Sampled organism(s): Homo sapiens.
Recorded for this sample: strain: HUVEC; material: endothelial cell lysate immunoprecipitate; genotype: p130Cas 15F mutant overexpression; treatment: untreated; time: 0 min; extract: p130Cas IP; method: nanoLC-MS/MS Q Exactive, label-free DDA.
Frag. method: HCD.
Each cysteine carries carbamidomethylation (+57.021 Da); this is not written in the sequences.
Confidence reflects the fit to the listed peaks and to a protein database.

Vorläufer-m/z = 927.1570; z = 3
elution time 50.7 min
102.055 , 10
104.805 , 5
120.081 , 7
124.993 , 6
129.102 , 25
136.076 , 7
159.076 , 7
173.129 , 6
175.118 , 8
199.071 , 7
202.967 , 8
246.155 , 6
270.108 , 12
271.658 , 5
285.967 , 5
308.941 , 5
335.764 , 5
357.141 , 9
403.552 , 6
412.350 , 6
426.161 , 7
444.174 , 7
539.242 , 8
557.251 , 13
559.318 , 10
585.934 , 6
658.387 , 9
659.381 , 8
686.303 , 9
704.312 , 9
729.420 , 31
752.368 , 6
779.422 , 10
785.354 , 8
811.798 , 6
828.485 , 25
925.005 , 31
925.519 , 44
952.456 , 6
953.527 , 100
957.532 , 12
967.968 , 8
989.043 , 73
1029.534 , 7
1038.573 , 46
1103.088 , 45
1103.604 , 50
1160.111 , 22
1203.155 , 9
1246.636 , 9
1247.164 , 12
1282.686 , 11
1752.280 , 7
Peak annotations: 102.055 [a1], 159.076 [int. SA], 175.118 [y1], 199.071 [b2-H2O], 246.155 [y2], 270.108 [b3-H2O], 357.141 [b4-H2O], 444.174 [b5-H2O], 557.251 [b6-H2O], 559.318 [y5], 658.387 [y6], 686.303 [b7-H2O], 704.312 [b7], 729.420 [y7], 785.354 [b8-H2O], 828.485 [y8], 925.005 [y17++], 953.527 [y18++], 957.532 [y9], 967.968 [b19-NH3++], 989.043 [y19++], 1038.573 [y20++], 1103.088 [y21++], 1203.155 [y23++]
Call: Q(deam)SASSLEVAGPGREPLELEVAVEALAR [98%]
Molecular formula: C119H199N33O43
Mass error: +3.3 ppm
Explained intensity: 61%
Source protein: Breast cancer anti-estrogen resistance protein 1 (BCAR1, P56945)
Location: 439-465
Protein's organism: Homo sapiens
Precursor neutral mass: 2778.449 Da
Stretches of unproven order: Q1-S4, S5-L6, P11-L18, E23-L25